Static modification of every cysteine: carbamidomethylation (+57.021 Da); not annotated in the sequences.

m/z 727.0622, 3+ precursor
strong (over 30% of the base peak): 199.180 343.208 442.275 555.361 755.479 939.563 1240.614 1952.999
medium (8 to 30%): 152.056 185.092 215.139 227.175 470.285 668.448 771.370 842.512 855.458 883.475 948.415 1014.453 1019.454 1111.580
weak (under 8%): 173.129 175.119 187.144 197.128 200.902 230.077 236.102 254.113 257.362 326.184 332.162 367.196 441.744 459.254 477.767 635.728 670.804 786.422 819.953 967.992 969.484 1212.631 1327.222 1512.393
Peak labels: {"175.119": "y1", "185.092": "internal PS", "197.128": "internal VP", "199.180": "a2", "227.175": "b2", "326.184": "y3-NH3", "343.208": "y3", "442.275": "y4", "470.285": "y9²⁺", "555.361": "y5", "668.448": "y6", "755.479": "y7", "819.953": "y15²⁺", "842.512": "y8", "855.458": "y16²⁺", "883.475": "b8", "939.563": "y9", "967.992": "y18-H2O²⁺", "1111.580": "b10", "1240.614": "b11", "1952.999": "y18"}
Possible identities:
* LLNEAARDVEEPSSLLVPAR - very strong
Calculated mass: 2178.1644 Da | Precursor mass error: +0.1 ppm | Intensity explained: 79% | Bonds covered: 13 of 19 | Protein match: Multifunctional protein pyr-1 (pyr-1, Q18990) | Position in protein: 2128-2147 | Organism: Caenorhabditis elegans | Order taken from the database: N3-E4, A6-D8, V9-E10, P18-A19

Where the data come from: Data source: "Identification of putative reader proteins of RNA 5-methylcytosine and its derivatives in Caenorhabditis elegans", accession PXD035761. Sampled organism(s): Caenorhabditis elegans. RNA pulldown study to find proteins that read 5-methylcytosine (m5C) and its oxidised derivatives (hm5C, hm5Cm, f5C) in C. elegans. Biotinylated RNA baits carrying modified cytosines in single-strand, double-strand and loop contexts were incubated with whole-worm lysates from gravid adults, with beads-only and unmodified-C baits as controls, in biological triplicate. Sample conditions: material: whole worm lysate, RNA bait pulldown; time: gravid adult; medium: NGM plates with E. coli HB101. The sample was digested using trypsin. Instrument used: Q Exactive. Fragment peaks have been charge-reduced to 1+ wherever their charge could be determined.